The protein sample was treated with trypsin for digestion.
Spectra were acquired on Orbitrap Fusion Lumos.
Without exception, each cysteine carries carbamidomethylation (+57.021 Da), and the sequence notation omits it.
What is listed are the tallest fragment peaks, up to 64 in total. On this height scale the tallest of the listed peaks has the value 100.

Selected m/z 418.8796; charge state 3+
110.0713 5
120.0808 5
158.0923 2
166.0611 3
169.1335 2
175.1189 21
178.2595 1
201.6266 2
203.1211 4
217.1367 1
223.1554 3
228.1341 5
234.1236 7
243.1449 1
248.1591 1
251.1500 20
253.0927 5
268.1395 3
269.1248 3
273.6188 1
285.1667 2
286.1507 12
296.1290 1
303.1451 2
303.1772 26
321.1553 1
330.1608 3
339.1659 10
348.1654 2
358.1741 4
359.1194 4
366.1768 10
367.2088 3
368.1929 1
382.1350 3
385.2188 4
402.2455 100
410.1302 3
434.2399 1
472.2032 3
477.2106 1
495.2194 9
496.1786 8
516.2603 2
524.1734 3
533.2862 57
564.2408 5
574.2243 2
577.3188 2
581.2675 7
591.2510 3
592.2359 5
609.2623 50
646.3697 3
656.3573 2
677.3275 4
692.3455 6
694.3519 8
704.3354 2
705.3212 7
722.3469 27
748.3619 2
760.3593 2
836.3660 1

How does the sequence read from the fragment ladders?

The 3+ precursor ion, m/z 418.8796, has neutral mass 1253.617 Da.

The y ions, taken from the C-terminus, build up from water plus a proton (19.018):
y1 175.1189: +156.1011 = R
y2 303.1772: +128.0583 = Q
y3 402.2455: +99.0683 = V
y4 533.2862: +131.0407 = M
y5 646.3697: +113.0835 = L/I
Subtract the last y ion from the whole peptide (MH+): 608.25 = an open gap

b series | from N-terminus | start H+ (1.007):
b2 251.1500: +250.1427 = a gap consistent with H + L/I
b3 366.1768: +115.0268 = D
b4 495.2194: +129.0426 = E
b5 609.2623: +114.0429 = N
b6 722.3469: +113.0846 = L/I

Together the steps give <gap 250.1427>DENLMVQR, with each open stretch written as its mass. Mass does not tell L from I, so L stands for either.

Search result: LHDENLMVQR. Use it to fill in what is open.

250.1427 = LH (calculated 250.143)
Peptide mass: 1253.619 Da (calculated).

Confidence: confident
Ions assigned:
175.1189  y1
303.1772  y2
402.2455  y3
201.6266  y3++
533.2862  y4
646.3697  y5
251.1500  b2
366.1768  b3
495.2194  b4
609.2623  b5
722.3469  b6
158.0923  y1-NH3
285.1667  y2-H2O
286.1507  y2-NH3
385.2188  y3-NH3
516.2603  y4-NH3
348.1654  b3-H2O
477.2106  b4-H2O
591.2510  b5-H2O
592.2359  b5-NH3
296.1290  b5-H2O++
704.3354  b6-H2O
705.3212  b6-NH3
836.3660  b7-NH3
223.1554  a2
581.2675  a5
694.3519  a6
228.1341  int(NL)
253.0927  int(HD)
359.1194  int(DEN)
382.1350  int(HDE)
472.2032  int(DENL)
496.1786  int(HDEN)
110.0713  H immonium